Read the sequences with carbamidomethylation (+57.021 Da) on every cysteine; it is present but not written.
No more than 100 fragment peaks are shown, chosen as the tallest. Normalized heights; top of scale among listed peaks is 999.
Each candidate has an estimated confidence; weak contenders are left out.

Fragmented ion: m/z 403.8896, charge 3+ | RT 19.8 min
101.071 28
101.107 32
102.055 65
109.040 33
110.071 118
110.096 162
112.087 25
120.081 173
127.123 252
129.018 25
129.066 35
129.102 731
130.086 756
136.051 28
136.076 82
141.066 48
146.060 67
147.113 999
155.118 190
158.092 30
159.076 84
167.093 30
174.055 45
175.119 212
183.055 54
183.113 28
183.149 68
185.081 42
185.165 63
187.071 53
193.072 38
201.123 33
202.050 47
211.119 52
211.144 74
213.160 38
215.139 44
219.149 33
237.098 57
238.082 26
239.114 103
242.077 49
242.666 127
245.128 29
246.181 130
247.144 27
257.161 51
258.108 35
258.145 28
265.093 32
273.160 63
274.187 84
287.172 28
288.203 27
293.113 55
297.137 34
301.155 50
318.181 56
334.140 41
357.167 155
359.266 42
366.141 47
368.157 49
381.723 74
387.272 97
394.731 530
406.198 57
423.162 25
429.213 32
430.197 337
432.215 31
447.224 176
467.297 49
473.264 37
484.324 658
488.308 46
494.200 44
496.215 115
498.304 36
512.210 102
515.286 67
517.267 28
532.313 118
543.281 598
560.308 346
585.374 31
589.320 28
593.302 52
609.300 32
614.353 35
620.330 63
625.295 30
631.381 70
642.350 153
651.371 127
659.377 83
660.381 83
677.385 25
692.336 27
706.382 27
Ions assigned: no assignments
Rank 1: unassigned
Precursor neutral mass: 1208.647 Da

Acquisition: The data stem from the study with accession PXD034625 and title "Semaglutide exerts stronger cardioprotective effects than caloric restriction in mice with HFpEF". The sample is from Mus musculus. Sample details: material: blood plasma. The enzyme used for digestion was trypsin. Fragmentation = HCD.